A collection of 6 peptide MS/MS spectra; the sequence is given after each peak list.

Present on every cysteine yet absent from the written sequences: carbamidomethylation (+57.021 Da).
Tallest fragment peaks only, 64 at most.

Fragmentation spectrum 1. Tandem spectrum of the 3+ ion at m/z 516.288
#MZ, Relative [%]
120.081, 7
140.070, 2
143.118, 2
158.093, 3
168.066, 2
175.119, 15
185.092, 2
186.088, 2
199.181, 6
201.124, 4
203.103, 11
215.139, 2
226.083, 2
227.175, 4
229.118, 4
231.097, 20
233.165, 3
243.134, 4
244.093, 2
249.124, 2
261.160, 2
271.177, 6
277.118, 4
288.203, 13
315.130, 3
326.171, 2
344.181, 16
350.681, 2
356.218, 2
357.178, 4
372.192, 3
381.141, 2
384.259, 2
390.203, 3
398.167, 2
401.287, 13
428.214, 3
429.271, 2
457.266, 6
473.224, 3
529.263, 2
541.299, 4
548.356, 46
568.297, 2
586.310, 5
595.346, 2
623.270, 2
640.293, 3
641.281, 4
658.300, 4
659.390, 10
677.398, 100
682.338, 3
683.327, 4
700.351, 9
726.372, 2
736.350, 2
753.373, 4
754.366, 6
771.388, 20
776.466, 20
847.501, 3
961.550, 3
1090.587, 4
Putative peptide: TEIIENAVEFILR (99%)
Mods: none
Stretches of unproven order: T1-E2
Ion assignments: 120.08 [immonium F], 158.09 [y1-NH3], 175.12 [y1], 186.09 [int(NA)], 199.18 [int(II-CO)], 201.12 [int(VE-CO)], 203.10 [a2], 215.14 [int(EI-CO)], 226.08 [int(EN-H2O)], 227.18 [int(II)], 229.12 [int(VE)], 231.10 [b2], 233.17 [int(FI-CO)], 243.13 [int(EI)], 244.09 [int(EN)], 249.12 [int(EF-CO)], 261.16 [int(FI)], 271.18 [y2-NH3], 277.12 [int(EF)], 288.20 [y2], 315.13 [int(ENA)], 326.17 [b3-H2O], 344.18 [b3], 356.22 [int(EII)], 357.18 [int(IEN)], 372.19 [int(EFI-H2O)], 384.26 [y3-NH3], 390.20 [int(EFI)], 401.29 [y3], 428.21 [int(IENA)], 429.27 [a4], 457.27 [b4], 548.36 [y4], 568.30 [b5-H2O], 586.31 [b5], 659.39 [y5-H2O], 677.40 [y5], 682.34 [b6-H2O], 683.33 [b6-NH3], 700.35 [b6], 753.37 [b7-H2O], 754.37 [b7-NH3], 771.39 [b7], 776.47 [y6], 847.50 [y7], 961.55 [y8], 1090.59 [y9]

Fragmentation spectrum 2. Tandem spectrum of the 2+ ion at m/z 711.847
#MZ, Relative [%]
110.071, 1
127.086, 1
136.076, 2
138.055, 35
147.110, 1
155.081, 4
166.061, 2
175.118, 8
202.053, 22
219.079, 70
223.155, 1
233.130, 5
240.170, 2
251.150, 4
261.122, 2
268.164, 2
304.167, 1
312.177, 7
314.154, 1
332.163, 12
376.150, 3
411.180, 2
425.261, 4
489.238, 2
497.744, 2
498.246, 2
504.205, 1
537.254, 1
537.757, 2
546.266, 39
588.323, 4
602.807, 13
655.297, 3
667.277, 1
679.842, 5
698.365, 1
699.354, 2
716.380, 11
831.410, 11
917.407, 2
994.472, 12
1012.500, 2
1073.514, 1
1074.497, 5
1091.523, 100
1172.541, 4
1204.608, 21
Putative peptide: AM[Oxidation]LPYDQYLHR (99%)
Mods: oxidation on M2
Stretches of unproven order: A1-M2
Ion assignments: 110.07 [immonium H], 136.08 [immonium Y], 155.08 [b2-CH4SO], 175.12 [y1], 219.08 [b2], 223.16 [int(LH-CO)], 233.13 [int(PY-CO)], 251.15 [int(LH)], 261.12 [int(PY)], 268.16 [b3-CH4SO], 304.17 [a3], 312.18 [y2], 314.15 [b3-H2O], 332.16 [b3], 376.15 [int(PYD)], 425.26 [y3], 497.74 [y7²⁺], 498.25 [y7²⁺ 13C], 504.21 [int(PYDQ)], 537.76 [y8-NH3²⁺], 546.27 [y8²⁺], 588.32 [y4], 602.81 [y9²⁺], 679.84 [parent-CH4SO²⁺], 699.35 [y5-NH3], 716.38 [y5], 831.41 [y6], 994.47 [y7], 1073.51 [y8-H2O], 1074.50 [y8-NH3], 1091.52 [y8], 1204.61 [y9]

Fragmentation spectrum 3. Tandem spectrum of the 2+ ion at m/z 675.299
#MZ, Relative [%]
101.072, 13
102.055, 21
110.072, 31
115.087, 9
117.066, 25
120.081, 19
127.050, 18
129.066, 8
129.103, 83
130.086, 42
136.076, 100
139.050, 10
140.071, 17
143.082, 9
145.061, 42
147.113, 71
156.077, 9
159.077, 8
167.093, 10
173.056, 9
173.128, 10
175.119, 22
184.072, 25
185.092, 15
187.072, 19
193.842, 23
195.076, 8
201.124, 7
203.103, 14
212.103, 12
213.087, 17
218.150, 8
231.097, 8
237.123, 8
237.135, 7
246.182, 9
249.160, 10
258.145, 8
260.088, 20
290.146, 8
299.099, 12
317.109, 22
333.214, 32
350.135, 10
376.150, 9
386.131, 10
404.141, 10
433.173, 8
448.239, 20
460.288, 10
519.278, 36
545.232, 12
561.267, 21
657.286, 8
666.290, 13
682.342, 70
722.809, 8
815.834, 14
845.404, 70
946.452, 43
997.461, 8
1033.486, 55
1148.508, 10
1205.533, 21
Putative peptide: SN[Deamidated]GGSTYYADSVK (90%) or SGN[Deamidated]GSTYYADSVK (5%)
Mods: deamidation on N2
Stretches of unproven order: S1-G3
Ion assignments for the leading candidate: 117.07 [int(GS-CO)], 127.05 [int(GS-H2O)], 129.10 [y1-H2O], 130.09 [y1-NH3], 136.08 [immonium Y], 145.06 [int(GS)], 147.11 [y1], 159.08 [int(AD-CO)], 173.06 [int(N[Deamidated]G)], 187.07 [int(AD)], 246.18 [y2], 260.09 [b3], 299.10 [b4-H2O], 317.11 [b4], 333.21 [y3], 350.14 [int(YAD)], 386.13 [b5-H2O], 404.14 [b5], 448.24 [y4], 519.28 [y5], 666.29 [parent-H2O²⁺], 682.34 [y6], 845.40 [y7], 946.45 [y8], 1033.49 [y9]

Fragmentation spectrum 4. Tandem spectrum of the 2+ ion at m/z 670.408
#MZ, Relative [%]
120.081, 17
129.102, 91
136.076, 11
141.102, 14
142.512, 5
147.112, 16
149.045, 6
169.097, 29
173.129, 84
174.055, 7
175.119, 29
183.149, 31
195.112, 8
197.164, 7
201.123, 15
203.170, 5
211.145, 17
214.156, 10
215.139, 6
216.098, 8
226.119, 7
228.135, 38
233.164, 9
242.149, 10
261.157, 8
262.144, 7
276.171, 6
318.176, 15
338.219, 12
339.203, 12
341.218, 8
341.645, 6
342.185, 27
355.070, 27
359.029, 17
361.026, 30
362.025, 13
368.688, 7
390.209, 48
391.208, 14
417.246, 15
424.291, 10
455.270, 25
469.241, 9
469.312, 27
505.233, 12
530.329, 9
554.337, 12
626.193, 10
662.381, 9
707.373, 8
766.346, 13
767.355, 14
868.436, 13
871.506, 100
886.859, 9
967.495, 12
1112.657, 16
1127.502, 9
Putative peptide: KVQIPIMLVGNK (99%)
Mods: none
Stretches of unproven order: K1-V2, Q3-I4, P5-M7
Ion assignments: 129.10 [y1-H2O], 147.11 [y1], 211.15 [b2-NH3], 261.16 [y2], 318.18 [y3], 338.22 [b3-H2O], 339.20 [b3-NH3], 341.22 [int(VQI)], 342.19 [int(PIM)], 417.25 [y4], 455.27 [int(IPIM)], 469.31 [b4], 530.33 [y5], 554.34 [int(PIMLV)], 871.51 [y8], 1112.66 [y10]

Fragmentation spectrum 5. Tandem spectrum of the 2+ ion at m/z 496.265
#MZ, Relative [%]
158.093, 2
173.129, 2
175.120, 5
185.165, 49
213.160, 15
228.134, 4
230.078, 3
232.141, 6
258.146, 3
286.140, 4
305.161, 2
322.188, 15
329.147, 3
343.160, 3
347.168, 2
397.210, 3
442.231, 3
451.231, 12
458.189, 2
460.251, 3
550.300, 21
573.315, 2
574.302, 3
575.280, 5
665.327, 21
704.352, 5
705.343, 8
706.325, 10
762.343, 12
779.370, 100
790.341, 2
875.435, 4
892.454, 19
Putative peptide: VLNDVEFR (99%)
Mods: none
Stretches of unproven order: none
Ion assignments: 158.09 [y1-NH3], 175.12 [y1], 185.17 [a2], 213.16 [b2], 228.13 [int(LN)], 230.08 [int(ND)], 305.16 [y2-NH3], 322.19 [y2], 329.15 [int(NDV)], 343.16 [int(LND)], 442.23 [b4], 451.23 [y3], 458.19 [int(NDVE)], 550.30 [y4], 665.33 [y5], 762.34 [y6-NH3], 779.37 [y6], 875.44 [y7-NH3], 892.45 [y7]

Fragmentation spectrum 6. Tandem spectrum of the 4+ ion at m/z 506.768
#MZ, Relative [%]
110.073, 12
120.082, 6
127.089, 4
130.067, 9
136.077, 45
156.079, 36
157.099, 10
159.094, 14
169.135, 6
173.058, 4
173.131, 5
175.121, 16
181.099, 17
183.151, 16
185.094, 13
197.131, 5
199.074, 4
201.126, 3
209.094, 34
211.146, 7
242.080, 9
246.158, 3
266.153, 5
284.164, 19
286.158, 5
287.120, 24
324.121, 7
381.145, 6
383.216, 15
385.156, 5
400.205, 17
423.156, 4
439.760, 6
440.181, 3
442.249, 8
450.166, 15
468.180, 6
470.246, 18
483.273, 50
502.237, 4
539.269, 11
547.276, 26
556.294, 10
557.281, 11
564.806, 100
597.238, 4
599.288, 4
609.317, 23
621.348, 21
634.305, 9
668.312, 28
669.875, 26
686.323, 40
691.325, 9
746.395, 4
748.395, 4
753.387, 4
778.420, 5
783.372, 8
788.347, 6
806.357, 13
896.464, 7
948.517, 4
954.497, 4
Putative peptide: SPVWSEPLYSLRPEHAR (95%)
Mods: none
Stretches of unproven order: S1-P2, L11-R12, P13-E14
Ion assignments: 110.07 [immonium H], 136.08 [immonium Y], 157.10 [a2], 159.09 [immonium W], 169.14 [int(PV-CO)], 173.13 [int(SL-CO)], 175.12 [y1], 183.15 [int(PL-CO)], 185.09 [b2], 197.13 [int(PV)], 201.13 [int(SL)], 211.15 [int(PL)], 246.16 [y2], 266.15 [b3-H2O], 284.16 [b3], 286.16 [int(VW)], 383.22 [y3], 439.76 [y7²⁺], 442.25 [a4], 470.25 [b4], 483.27 [y8²⁺], 502.24 [int(VWSE)], 539.27 [b5-H2O], 556.29 [y9-NH3²⁺], 557.28 [b5], 564.81 [y9²⁺], 599.29 [int(PVWSE)], 609.32 [y5], 621.35 [y10²⁺], 668.31 [b6-H2O], 669.88 [y11²⁺], 686.32 [b6], 748.40 [y6-NH3], 783.37 [b7], 896.46 [b8], 948.52 [y8-NH3]

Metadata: Biological source: Homo sapiens. Fragmentation mode: HCD.